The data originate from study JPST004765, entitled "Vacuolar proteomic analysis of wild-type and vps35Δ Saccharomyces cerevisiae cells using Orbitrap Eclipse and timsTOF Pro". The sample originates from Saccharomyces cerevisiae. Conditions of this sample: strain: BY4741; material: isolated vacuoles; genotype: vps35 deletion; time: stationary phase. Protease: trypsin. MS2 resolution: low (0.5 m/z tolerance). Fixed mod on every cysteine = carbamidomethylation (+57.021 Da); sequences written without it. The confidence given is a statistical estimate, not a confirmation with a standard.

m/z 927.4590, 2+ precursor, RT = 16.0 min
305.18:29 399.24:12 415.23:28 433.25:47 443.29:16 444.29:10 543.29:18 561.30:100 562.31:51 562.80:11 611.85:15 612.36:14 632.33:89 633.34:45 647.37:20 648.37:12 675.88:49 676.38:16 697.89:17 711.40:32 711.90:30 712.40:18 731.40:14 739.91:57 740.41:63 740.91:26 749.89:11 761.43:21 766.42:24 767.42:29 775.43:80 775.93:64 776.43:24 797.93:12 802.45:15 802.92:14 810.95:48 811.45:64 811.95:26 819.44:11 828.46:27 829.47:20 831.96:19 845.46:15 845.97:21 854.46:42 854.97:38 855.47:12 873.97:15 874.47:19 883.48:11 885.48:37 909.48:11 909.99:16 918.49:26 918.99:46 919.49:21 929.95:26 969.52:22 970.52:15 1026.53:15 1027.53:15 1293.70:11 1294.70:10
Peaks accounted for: 305.18 = y4, 415.23 = y6-H2O or a4, 433.25 = y6, 443.29 = b4, 543.29 = y8-H2O, 561.30 = y8, 611.85 = b12++, 632.33 = y9, 633.34 = y9 13C, 647.37 = b6, 675.88 = b14++, 711.40 = b15++, 731.40 = y10, 739.91 = b16++, 749.89 = y18++, 766.42 = b7-H2O, 775.43 = b17++, 810.95 = b18++, 828.46 = y11, 885.48 = y12, 918.49 = precursor-H2O++, 969.52 = b9, 970.52 = b9 13C, 1026.53 = b10, 1293.70 = b13, 1294.70 = b13 13C
Candidates, best first:
1) EILSGFHNAGPVAGAGAASGA - 99%
Mass error: -1.8 ppm
Cleavages seen: 13 of 20
Protein match: Large ribosomal subunit protein P1B (RPP1B, P10622)
Precursor neutral mass: 1852.903 Da
Order taken from the database: E1-L3, G5-F6, H7-A9, S19-A21